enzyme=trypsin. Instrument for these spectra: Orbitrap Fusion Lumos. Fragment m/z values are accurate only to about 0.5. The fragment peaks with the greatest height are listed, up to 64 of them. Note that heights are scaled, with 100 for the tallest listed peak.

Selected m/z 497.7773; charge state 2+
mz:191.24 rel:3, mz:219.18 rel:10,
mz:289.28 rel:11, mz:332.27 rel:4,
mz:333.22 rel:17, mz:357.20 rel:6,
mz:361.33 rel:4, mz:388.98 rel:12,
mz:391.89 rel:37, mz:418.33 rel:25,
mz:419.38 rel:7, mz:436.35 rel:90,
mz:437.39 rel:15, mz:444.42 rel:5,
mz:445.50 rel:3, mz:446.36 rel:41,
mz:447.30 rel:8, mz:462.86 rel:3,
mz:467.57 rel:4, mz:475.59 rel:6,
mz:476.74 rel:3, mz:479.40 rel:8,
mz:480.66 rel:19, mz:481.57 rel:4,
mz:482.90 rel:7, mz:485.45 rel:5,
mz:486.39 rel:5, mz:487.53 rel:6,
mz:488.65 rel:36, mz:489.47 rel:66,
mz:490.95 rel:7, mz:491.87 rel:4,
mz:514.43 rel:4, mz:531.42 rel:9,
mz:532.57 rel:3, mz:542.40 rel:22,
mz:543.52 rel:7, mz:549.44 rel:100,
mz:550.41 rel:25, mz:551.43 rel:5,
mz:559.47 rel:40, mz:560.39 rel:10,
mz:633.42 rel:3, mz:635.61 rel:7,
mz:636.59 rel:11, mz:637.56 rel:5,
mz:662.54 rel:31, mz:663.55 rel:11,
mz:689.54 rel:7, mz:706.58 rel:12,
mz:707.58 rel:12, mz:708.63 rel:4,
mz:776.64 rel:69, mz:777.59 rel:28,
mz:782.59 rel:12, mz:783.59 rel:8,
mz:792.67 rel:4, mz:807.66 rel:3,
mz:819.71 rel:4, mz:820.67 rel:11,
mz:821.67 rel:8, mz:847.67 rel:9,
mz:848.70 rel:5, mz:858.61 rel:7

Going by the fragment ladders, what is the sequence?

The precursor has m/z 497.7773 and charge 2+, which gives a neutral mass of 993.540 Da.

y ladder, starting at 19.018 for water plus a proton, read from the C-terminus:
y2 289.28: +270.26 = tentatively N + R, order unknown
y3 436.35: +147.07 = F
y4 549.44: +113.09 = L/I
y5 662.54: +113.10 = L/I
y6 776.64: +114.10 = N
y7 847.67: +71.03 = A
Whole peptide (MH+) minus the last y ion: 146.88 = F

b ladder from the N-terminus, baseline proton = 1.007:
b2 219.18: +218.17 = tentatively A + F, or A + M(+15.99), or C + D, or M + S, order unknown
b3 333.22: +114.04 = N
b4 446.36: +113.14 = L/I
b5 559.47: +113.11 = L/I
b6 706.58: +147.11 = F
b7 820.67: +114.09 = N
Subtract the last b ion from the whole peptide (MH+, less water): 155.87 = R

This spectrum was matched to FANLLFNR, which has a computed mass of 993.540 Da. The steps do not tell L from I, so the letters chosen there are not shown by the ladders.

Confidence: confident, 99%
Annotated peaks:
m/z 289.28: y2
m/z 436.35: y3
m/z 549.44: y4
m/z 662.54: y5
m/z 776.64: y6
m/z 388.98: y6++
m/z 847.67: y7
m/z 219.18: b2
m/z 333.22: b3
m/z 446.36: b4
m/z 559.47: b5
m/z 706.58: b6
m/z 820.67: b7
m/z 542.40: b5-NH3
m/z 689.54: b6-NH3
m/z 191.24: a2
m/z 418.33: y3-H2O or a4
m/z 531.42: a5 or y4-H2O
m/z 488.65: precursor-H2O++
m/z 437.39: y3 M+1
m/z 447.30: b4 M+1
m/z 543.52: b5-NH3 M+1
m/z 550.41: y4 M+1
m/z 560.39: b5 M+1
m/z 663.55: y5 M+1
m/z 777.59: y6 M+1
m/z 848.70: y7 M+1